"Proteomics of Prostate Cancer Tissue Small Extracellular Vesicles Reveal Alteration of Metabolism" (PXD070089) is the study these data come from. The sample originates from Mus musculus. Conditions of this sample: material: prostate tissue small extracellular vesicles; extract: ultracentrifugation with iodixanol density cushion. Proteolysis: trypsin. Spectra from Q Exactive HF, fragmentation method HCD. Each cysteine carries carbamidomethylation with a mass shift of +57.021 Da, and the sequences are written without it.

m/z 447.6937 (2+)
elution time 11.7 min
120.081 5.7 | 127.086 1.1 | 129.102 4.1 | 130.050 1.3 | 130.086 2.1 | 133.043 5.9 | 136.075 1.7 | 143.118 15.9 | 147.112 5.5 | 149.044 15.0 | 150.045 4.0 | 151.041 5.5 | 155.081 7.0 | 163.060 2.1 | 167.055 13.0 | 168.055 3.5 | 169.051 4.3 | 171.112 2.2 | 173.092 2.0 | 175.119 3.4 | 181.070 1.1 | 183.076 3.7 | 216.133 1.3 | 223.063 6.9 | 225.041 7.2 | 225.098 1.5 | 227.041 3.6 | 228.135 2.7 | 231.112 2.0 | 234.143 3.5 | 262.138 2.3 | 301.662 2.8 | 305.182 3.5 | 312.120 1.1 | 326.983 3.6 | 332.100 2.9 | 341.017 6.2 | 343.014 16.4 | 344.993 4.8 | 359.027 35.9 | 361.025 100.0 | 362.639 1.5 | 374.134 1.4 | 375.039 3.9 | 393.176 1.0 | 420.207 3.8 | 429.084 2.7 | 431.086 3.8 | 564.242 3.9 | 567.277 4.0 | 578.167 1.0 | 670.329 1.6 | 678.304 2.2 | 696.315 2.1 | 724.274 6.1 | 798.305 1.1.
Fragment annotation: 129.102 y1-H2O, 130.086 y1-NH3, 133.043 imm(C(cam)), 143.118 a2, 147.112 y1, 171.112 b2, 262.138 y2, 362.639 y6++, 393.176 y3, 564.242 y5, 724.274 y6
Possible peptides:
1) GLCGNMDK: 80%
2) something unlisted: 20%